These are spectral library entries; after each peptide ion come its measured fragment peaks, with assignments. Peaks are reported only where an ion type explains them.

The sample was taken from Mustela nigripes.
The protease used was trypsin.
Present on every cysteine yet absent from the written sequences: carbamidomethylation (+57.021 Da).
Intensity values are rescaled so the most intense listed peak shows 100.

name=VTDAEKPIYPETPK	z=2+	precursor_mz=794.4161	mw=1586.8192
201.125  10 "b2"
226.155  28 "y2-H2O"
240.134  21 "EK-H2O internal"
244.167  77 "y2"
258.144  12 "EK internal"
316.152  24 "b3"
345.216  12 "y3"
387.183  17 "b4"
417.162  17 "TDAE internal"
516.227  17 "b5"
571.313  48 "y5"
734.370  16 "y6"
926.501  16 "y8-H2O"
944.505  100 "y8"
1000.522  15 "b9-NH3"
1072.620  19 "y9"
Estimated confidence: high

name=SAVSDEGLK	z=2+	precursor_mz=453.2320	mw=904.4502
171.113  5 "AV internal"
187.072  3 "EG internal"
187.108  3 "VS internal"
203.067  8 "SD internal"
258.146  5 "b3"
260.197  9 "y2"
302.099  8 "DEG internal"
317.218  20 "y3"
389.130  14 "SDEG internal"
428.251  9 "y4-H2O"
446.262  28 "y4"
561.286  17 "y5"
630.309  3 "y6-H2O"
648.320  100 "y6"
729.376  4 "y7-H2O"
747.388  67 "y7"
818.419  9 "y8"
Estimated confidence: high

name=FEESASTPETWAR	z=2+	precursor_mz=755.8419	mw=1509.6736
175.119  23 "y1"
249.124  70 "a2"
277.118  48 "b2"
533.282  16 "y4"
759.378  100 "y6"
860.427  30 "y7"
947.465  61 "y8"
1018.496  33 "y9"
1105.537  51 "y10"
1234.560  43 "y11"
Estimated confidence: high

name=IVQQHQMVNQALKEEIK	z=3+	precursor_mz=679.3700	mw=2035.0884
185.165  100 "a2"
213.160  27 "b2"
260.196  35 "y2"
394.183  21 "QQH internal"
493.254  20 "VQQH internal"
500.271  26 "y4-H2O"
589.311  19 "b5-NH3"
646.378  27 "y5"
734.393  23 "b6"
759.460  29 "y6"
784.424  27 "y13 2+"
830.500  35 "y7"
848.434  20 "y14 2+"
865.440  42 "b7"
903.964  26 "y15-NH3 2+"
964.501  27 "b8"
1072.587  34 "y9"
Estimated confidence: high

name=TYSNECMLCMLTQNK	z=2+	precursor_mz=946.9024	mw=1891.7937
202.082  18 "SN internal"
226.082  4 "NE-H2O internal"
230.114  6 "TQ internal"
237.124  100 "a2"
244.093  7 "NE internal"
244.127  4 "y2-NH3"
261.156  31 "y2"
265.118  24 "b2"
274.122  4 "LC internal"
290.080  4 "EC internal"
292.079  7 "CM internal"
313.115  5 "SNE-H2O internal"
331.123  11 "SNE internal"
334.140  5 "b3-H2O"
352.150  7 "b3"
371.203  12 "y3-H2O"
372.190  14 "y3-NH3"
389.217  12 "y3"
405.164  12 "CML internal"
473.240  4 "y4-NH3"
490.262  52 "y4"
506.209  4 "CMLT internal"
577.226  4 "b5-H2O"
578.216  5 "b5-NH3"
595.236  8 "b5"
603.346  26 "y5"
734.388  21 "y6"
738.246  5 "b6-NH3"
894.418  35 "y7"
1007.500  20 "y8"
1008.502  22 "y8 M+1"
1138.545  12 "y9"
1139.542  15 "y9 M+1"
1298.568  15 "y10"
1299.577  21 "y10 M+1"
1410.600  4 "y11-NH3"
1541.676  4 "y12"
1542.674  6 "y12 M+1"
1628.700  6 "y13"
Estimated confidence: high